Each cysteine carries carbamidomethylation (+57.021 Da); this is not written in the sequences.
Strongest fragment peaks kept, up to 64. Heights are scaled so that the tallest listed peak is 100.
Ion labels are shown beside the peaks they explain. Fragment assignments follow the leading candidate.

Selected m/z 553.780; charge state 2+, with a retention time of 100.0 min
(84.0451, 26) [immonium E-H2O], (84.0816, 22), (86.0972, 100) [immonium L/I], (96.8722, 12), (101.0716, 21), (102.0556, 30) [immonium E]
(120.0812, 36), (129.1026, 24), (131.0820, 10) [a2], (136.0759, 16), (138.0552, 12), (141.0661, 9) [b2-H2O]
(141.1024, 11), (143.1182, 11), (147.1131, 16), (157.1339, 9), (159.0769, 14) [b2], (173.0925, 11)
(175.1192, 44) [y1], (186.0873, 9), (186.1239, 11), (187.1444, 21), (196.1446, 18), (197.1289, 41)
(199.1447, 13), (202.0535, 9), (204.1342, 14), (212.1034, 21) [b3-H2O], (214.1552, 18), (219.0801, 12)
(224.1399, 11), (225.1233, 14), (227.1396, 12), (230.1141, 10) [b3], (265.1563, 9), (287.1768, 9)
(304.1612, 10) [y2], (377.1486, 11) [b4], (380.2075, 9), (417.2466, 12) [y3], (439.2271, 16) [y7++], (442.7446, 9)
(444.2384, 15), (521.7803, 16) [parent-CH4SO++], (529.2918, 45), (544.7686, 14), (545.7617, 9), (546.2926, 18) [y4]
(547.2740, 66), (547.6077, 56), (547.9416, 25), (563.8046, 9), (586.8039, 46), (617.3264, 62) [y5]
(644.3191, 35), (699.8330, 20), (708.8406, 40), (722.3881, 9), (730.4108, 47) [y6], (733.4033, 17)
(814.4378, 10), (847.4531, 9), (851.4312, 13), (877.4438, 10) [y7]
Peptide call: ASAM(ox)LAELER
Assignment confidence: near certain
Alternatives: none close
Mods: oxidation on M4 | Molecular formula: C45H79N13O17S | Bonds covered: 8 of 9 | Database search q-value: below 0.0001 | Observed mass: 1105.545 Da

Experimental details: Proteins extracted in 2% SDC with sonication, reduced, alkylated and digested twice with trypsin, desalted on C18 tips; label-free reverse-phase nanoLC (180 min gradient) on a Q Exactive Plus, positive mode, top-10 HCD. Enzyme: trypsin. Fragmentation technique: HCD.